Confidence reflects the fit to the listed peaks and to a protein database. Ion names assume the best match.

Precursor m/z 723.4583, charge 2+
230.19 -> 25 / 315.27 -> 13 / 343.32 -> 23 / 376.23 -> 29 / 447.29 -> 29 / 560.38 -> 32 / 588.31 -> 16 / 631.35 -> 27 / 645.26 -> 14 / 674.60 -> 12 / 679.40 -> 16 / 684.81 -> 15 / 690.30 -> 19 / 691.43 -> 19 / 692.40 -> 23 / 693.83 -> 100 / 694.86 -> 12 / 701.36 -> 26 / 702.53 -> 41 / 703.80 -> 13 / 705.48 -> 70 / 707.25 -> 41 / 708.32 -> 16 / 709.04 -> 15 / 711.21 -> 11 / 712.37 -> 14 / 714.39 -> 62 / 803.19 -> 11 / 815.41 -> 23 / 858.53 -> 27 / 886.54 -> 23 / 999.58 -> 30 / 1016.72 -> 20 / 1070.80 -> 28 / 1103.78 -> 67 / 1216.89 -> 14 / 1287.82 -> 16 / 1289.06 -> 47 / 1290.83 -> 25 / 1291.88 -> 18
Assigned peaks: 376.23 y1; 447.29 y2; 560.38 y3; 631.35 y4; 858.53 y6; 1016.72 y8; 1103.78 y9; 343.32 b1; 588.31 b4; 645.26 b5; 815.41 b6; 886.54 b7; 999.58 b8; 315.27 a1; 714.39 precursor-H2O^2
Call: (tmt)-ISGTGK(ac)ALAK(tmt) 0.99
Elemental formula: C59[13C]8H118N14[15N]2O18
Intensity explained: 40%
Cleavages seen: 8 of 9
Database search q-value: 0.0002
Taxon: Homo sapiens
Precursor neutral mass: 1444.902 Da

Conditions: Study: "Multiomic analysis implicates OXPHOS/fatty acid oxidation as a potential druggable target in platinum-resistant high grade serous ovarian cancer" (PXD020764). Sampled organism(s): Homo sapiens. Experimental condition: material: cells; health: high grade serous ovarian cancer; extract: acetyl-lysine peptide enrichment (acetylome); multiplexed conditions: cell line pairs (platinum-sensitive and resistant), carboplatin 8 h, 24 h or vehicle, plus bridge channel. Digestion enzyme: trypsin. Acquisition details: instrument Orbitrap Fusion, fragmentation CID. Low-resolution MS/MS; allow 0.5 m/z on fragment masses.